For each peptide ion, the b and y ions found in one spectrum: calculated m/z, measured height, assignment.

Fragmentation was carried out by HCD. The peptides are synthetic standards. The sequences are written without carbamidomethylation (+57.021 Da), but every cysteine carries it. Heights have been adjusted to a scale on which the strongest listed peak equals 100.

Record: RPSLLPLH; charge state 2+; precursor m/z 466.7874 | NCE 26
156.077;100.0% y1
777.498;71.0% b7
567.361;31.0% b5
366.214;17.0% y3
332.711;6.0% b6²⁺
269.161;3.0% y2
454.277;3.0% b4
776.466;3.0% y7
664.414;2.0% b6
284.184;1.0% b5²⁺
479.298;1.0% y4

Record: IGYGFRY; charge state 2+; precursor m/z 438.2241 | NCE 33
762.357;100.0% y6
542.272;40.0% y4
705.336;30.0% y5
171.113;8.0% b2
485.251;5.0% y3
338.182;2.0% y2
182.081;1.0% y1
353.171;1.0% y5²⁺

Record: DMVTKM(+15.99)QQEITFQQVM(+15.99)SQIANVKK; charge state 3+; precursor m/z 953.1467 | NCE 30
247.075;100.0% b2
1034.566;61.5% y9
275.208;46.1% y2
887.531;46.1% y8
147.113;38.5% y1
346.143;38.5% b3
559.356;38.5% y5
661.310;38.5% b11²⁺
1133.635;38.5% y10
488.319;30.8% y4
554.244;30.8% b9²⁺
447.191;23.1% b4
1107.481;23.1% b9
1220.565;23.1% b10
1261.693;23.1% y11
374.276;15.4% y3
567.321;15.4% y10²⁺
610.786;15.4% b10²⁺
672.440;15.4% y6
768.914;15.4% y13²⁺
819.438;15.4% y14²⁺
912.437;15.4% b15²⁺
978.438;15.4% b8
631.350;7.7% y11²⁺
862.903;7.7% b14²⁺
1068.560;7.7% y18²⁺
1142.077;7.7% y19²⁺

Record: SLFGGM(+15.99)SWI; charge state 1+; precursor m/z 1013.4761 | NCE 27
813.360;100.0% y7
609.270;63.0% y5
696.302;58.0% b7
882.381;46.0% b8
666.292;30.0% y6
318.181;23.0% y2
462.235;23.0% b5
405.213;18.0% y3
201.123;16.0% b2
552.249;14.0% y4

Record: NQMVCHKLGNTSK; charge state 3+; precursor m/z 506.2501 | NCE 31
637.821;100.0% y11²⁺
572.301;72.0% y10²⁺
506.257;48.0% y5
522.766;41.0% y9²⁺
619.341;40.0% y6
243.109;28.0% b2
442.751;17.0% y8²⁺
747.436;17.0% y7
884.495;16.0% y8
147.113;10.0% y1
234.145;9.0% y2
335.193;8.0% y3
1044.526;8.0% y9
374.149;6.0% b3
374.222;5.0% y7²⁺
701.850;3.0% y12²⁺

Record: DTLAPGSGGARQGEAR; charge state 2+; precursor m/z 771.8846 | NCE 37
714.371;100.0% y15²⁺
246.156;70.0% y2
571.787;54.0% y12²⁺
217.082;35.0% b2
175.119;32.0% y1
330.166;29.0% b3
607.305;22.0% y13²⁺
1142.566;21.0% y12
560.279;11.0% y5
663.847;10.0% y14²⁺
1297.613;10.0% b14
401.203;8.0% b4
432.220;6.0% y4
494.750;4.0% y10²⁺
451.234;3.0% y9²⁺
983.490;3.0% b11
1045.513;3.0% y11
422.723;2.0% y8²⁺
901.460;2.0% y9
1213.603;2.0% y13
1368.650;2.0% b15
375.199;1.0% y3

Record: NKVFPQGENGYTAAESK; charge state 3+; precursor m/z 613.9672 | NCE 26
676.310;100.0% y13²⁺
489.282;95.0% b4
606.309;65.0% y6
940.437;45.0% y9
826.394;34.0% y8
505.262;32.0% y5
147.113;27.0% y1
1126.501;27.0% y11
769.373;24.0% y7
234.145;22.0% y2
243.145;20.0% b2
749.844;20.0% y14²⁺
342.214;18.0% b3
434.225;15.0% y4
714.393;14.0% b6
536.265;12.0% b10²⁺
900.457;12.0% b8
357.700;10.0% b6²⁺
363.187;10.0% y3
617.796;10.0% b11²⁺
771.415;10.0% b7
1071.522;9.0% b10
863.426;7.0% y16²⁺
386.211;6.0% b7²⁺
586.335;6.0% b5
1069.480;6.0% y10
1234.585;5.0% b11

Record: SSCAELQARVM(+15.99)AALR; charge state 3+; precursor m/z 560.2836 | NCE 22
672.874;100.0% y12²⁺
752.890;73.5% y13²⁺
637.356;58.8% y11²⁺
572.835;47.1% y10²⁺
516.293;26.5% y9²⁺
175.071;17.7% b2
452.263;17.7% y8²⁺
335.102;8.8% b3
406.139;5.9% b4
416.745;5.9% y7²⁺
535.182;5.9% b5
648.266;2.9% b6
676.381;2.9% y6

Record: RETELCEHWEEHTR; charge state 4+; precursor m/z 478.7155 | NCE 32
516.241;100.0% b4
642.265;54.0% y9²⁺
497.728;42.0% y7²⁺
857.390;37.0% y6
276.167;30.0% y2
629.325;29.0% b5
671.311;28.0% y5
387.199;26.0% b3
413.226;19.0% y3
685.793;18.0% b10²⁺
698.807;16.0% y10²⁺
207.116;15.0% y3²⁺
542.268;15.0% y4
175.119;11.0% y1
528.232;11.0% b8²⁺
562.249;11.0% y8²⁺
286.151;9.0% b2
429.199;9.0% y6²⁺
428.512;8.0% y9³⁺
750.315;8.0% b11²⁺
918.399;8.0% b7
271.638;7.0% y4²⁺
332.155;7.0% y7³⁺
994.449;7.0% y7
621.272;6.0% b9²⁺
789.356;5.0% b6
1055.458;5.0% b8
466.207;2.0% y10³⁺
315.166;1.0% b5²⁺
546.232;1.0% b12³⁺

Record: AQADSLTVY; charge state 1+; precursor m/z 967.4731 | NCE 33
200.103;100.0% b2
386.167;100.0% b4
271.140;75.0% b3
586.283;71.4% b6
473.199;64.3% b5
768.377;41.1% y7
687.331;39.3% b7

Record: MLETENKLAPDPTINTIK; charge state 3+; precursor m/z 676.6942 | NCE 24
499.779;100.0% y9²⁺
892.475;91.7% y16²⁺
786.472;62.5% y7
998.552;62.5% y9
245.132;50.0% b2
1030.524;50.0% b9
827.954;41.7% y15²⁺
393.740;25.0% y7²⁺
949.017;20.8% y17²⁺
374.174;12.5% b3
515.766;12.5% b9²⁺
712.909;12.5% y13²⁺
777.430;12.5% y14²⁺
901.499;12.5% y8
1069.589;12.5% y10
480.247;8.3% b8²⁺
535.298;8.3% y10²⁺
670.332;8.3% b12²⁺
846.403;8.3% b7
959.487;8.3% b8
147.113;4.2% y1

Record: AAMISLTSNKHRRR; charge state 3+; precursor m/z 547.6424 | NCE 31
627.861;100.0% y10²⁺
684.403;47.0% y11²⁺
749.923;24.0% y12²⁺
274.122;18.0% b3
584.344;17.0% y9²⁺
527.802;13.0% y8²⁺
175.119;9.0% y1
143.081;7.0% b2
477.279;4.0% y7²⁺
785.441;3.0% y13²⁺
387.206;2.0% b4
733.904;2.0% b13²⁺
474.238;1.0% b5

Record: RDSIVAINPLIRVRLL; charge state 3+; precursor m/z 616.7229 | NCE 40
642.357;100.0% b6
571.320;45.0% b5
869.484;33.0% b8
639.424;32.0% y11²⁺
472.251;31.0% b4
755.441;28.0% b7
789.017;20.0% y14²⁺
688.959;19.0% y12²⁺
272.135;16.0% b2
490.342;15.0% y8²⁺
846.530;12.0% y15²⁺
500.355;10.0% y4
321.682;9.0% b6²⁺
547.364;7.0% y9²⁺
979.677;7.0% y8
286.164;6.0% b5²⁺
359.167;6.0% b3
745.501;6.0% y13²⁺
132.102;5.0% y1
245.186;4.0% y2
378.224;4.0% b7²⁺
401.287;4.0% y3
603.906;4.0% y10²⁺
656.457;4.0% y5
769.541;4.0% y6
328.732;3.0% y5²⁺
385.274;3.0% y6²⁺
674.907;3.0% b12²⁺
1093.720;3.0% y9
483.772;2.0% b9²⁺
724.441;2.0% b13²⁺
882.625;2.0% y7
1277.842;2.0% y11
236.629;1.0% b4²⁺
435.246;1.0% b8²⁺

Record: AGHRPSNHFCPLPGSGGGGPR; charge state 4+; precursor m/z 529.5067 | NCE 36
741.364;100.0% y9
582.759;89.9% b10²⁺
429.210;62.9% b8²⁺
644.311;50.6% y8
500.258;34.8% y6
502.744;34.8% b9²⁺
587.290;27.0% y7
371.186;24.7% y9²⁺
443.236;24.7% y5
386.215;18.0% y4
388.842;15.7% b10³⁺
857.413;15.7% b8
720.354;14.6% b7
687.828;12.4% b12²⁺
631.286;10.1% b11²⁺
1004.481;9.0% b9
175.119;7.9% y1
422.226;7.9% b4
272.172;6.7% y2
329.193;5.6% y3
129.066;4.5% b2
165.100;4.5% y3²⁺
222.122;3.4% y5²⁺
266.125;3.4% b3
421.193;3.4% b11³⁺
617.301;3.4% y18³⁺
1164.512;3.4% b10
294.148;2.2% y7²⁺
335.499;2.2% b9³⁺
577.271;2.2% b17³⁺
764.865;2.2% b14²⁺
925.447;2.2% y18²⁺